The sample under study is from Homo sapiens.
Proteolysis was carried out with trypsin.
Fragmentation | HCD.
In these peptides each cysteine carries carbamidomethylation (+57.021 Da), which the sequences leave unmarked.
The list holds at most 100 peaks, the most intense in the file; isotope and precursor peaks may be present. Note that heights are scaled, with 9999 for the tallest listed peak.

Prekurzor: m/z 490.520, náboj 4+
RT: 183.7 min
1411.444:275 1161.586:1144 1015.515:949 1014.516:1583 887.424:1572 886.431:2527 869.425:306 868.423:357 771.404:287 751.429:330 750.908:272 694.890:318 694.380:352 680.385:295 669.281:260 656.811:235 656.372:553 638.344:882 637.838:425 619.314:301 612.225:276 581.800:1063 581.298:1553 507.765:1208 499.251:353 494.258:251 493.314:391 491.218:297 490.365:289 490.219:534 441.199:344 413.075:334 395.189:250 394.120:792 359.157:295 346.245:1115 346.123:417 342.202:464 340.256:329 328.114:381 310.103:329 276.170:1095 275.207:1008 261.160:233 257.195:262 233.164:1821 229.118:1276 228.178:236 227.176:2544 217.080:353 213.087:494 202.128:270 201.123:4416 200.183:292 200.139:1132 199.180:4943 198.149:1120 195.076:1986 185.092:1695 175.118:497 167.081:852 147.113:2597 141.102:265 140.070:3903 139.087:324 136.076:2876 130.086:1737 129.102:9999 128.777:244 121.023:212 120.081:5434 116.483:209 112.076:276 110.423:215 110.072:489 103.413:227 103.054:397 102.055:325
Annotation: y(1) 147.113; y(2) 275.207; y(3) 346.245; y(4) 493.314; y(5) 656.372; y(6) 771.404; y(7) 886.431; y(8) 1014.516; y(8)++ 507.765; y(9) 1161.586; y(9)++ 581.298; y(10)++ 637.838; y(11)++ 694.380; b(3) 346.123; y(1)-H2O 129.102; y(1)-NH3 130.086; y(2)-H2O 257.195; y(7)-H2O 868.423; y(8)-NH3++ 499.251; b(2)-H2O 213.087; b(3)-H2O 328.114; b(4)-H2O 441.199; a(1) 102.055; int. LLI 340.256; int. DLL 342.202; int. KDD 359.157; int. DDY 394.120; immonium F 120.081; immonium Y 136.076; y(9)++ 13C 581.800; y(7)-H2O 13C 869.425; y(8) 13C 1015.515
Candidates:
1. ETDLLILFKDDYFAKK 99%
Mods: none
Calculated monoisotopic mass: 1958.0401 Da
Cleavages seen: 12 of 15
Organism: Homo sapiens